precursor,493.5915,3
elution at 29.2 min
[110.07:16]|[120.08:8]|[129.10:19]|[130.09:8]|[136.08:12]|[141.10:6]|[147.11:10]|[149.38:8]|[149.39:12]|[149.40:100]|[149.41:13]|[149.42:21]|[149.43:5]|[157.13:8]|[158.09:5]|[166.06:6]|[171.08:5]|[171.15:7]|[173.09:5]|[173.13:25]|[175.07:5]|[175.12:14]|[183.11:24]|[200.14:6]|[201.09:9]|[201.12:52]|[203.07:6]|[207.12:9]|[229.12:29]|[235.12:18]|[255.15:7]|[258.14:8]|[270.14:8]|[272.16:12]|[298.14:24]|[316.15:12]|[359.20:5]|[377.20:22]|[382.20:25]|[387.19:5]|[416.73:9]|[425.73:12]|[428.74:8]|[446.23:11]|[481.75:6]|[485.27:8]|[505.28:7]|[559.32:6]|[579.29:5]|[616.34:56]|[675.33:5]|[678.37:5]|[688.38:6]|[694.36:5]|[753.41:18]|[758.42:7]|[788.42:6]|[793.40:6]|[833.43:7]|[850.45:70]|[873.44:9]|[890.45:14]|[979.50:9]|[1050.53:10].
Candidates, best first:
- LDSLAEPHGLSSPR - very strong
Modifications: none | Formula: C63H103N19O22 | Calculated mass: 1477.7525 Da | Mass error: +0.1 ppm | Cleavages seen: 11 of 13 | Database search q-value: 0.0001 | Protein match: Rho guanine nucleotide exchange factor 5 (Arhgef5, E9Q7D5) | Protein positions: 1099-1112 | Species: Mus musculus | Measured neutral mass: 1477.753 Da | Residues whose order the peaks leave open: L1-D2, S12-P13
Fragment matches: {"175.12": "y1", "359.20": "y3", "446.23": "y4", "559.32": "y5", "616.34": "y6", "753.41": "y7", "377.20": "y7++", "850.45": "y8", "425.73": "y8++", "979.50": "y9", "1050.53": "y10", "229.12": "b2", "316.15": "b3", "158.09": "y1-NH3", "255.15": "y2-NH3", "833.43": "y8-NH3", "416.73": "y8-H2O++", "298.14": "b3-H2O", "201.12": "a2", "173.09": "int. AE-CO", "175.07": "int. SS", "201.09": "int. AE", "203.07": "int. DS", "207.12": "int. PH-CO", "235.12": "int. PH", "258.14": "int. GLS", "579.29": "int. PHGLSS", "110.07": "immonium H"}

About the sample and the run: Organism(s): Mus musculus. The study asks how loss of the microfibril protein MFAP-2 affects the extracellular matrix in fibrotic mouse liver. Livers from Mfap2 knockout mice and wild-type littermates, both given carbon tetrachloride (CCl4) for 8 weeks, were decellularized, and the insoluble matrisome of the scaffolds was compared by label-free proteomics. Sample details: material: liver extracellular matrix scaffold; genotype: wild type (Mfap2+/+ littermate); treatment: carbon tetrachloride (CCl4) injection; time: 8 weeks of CCl4; extract: decellularized insoluble matrix, in-solution digest. The digesting enzyme was trypsin. For these measurements the instrument was LTQ Orbitrap Elite and fragmentation was done by HCD.